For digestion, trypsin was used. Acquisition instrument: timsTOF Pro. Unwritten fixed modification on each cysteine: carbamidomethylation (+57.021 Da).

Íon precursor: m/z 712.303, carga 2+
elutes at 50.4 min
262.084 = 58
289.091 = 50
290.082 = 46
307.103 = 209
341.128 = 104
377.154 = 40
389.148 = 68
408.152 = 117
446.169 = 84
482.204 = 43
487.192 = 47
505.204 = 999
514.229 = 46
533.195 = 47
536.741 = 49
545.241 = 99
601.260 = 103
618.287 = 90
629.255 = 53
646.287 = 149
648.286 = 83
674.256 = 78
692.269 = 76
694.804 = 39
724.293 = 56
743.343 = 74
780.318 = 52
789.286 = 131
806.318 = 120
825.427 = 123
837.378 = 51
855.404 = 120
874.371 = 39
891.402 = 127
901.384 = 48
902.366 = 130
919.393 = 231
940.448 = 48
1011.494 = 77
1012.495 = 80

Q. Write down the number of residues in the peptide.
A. Peptide length = 12 residues.

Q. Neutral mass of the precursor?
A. With 1.00728 as the proton mass, (m/z − 1.00728) × 2 = 1422.591 Da.

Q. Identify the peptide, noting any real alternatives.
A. CIDGVM[Oxidation]NLPTCQ
Assignment confidence: high, 99%

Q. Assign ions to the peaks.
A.
262.084 int(M[Oxidation]N)
290.082 y2-NH3
307.103 y2
389.148 b3
408.152 y3
446.169 b4
487.192 y4-H2O
505.204 y4
545.241 b5
601.260 y5-NH3
618.287 y5
674.256 b6-H2O
692.269 b6
789.286 b7-NH3
806.318 b7
891.402 a8
901.384 b8-H2O
902.366 b8-NH3
919.393 b8

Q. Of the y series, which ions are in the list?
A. y2, y3, y4 and y5.

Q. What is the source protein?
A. Complement factor H (A0A8C9YDB2, Sander lucioperca), residues 876 to 887; the same sequence is also encoded elsewhere (other genes: 2).

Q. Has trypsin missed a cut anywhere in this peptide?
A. None were missed.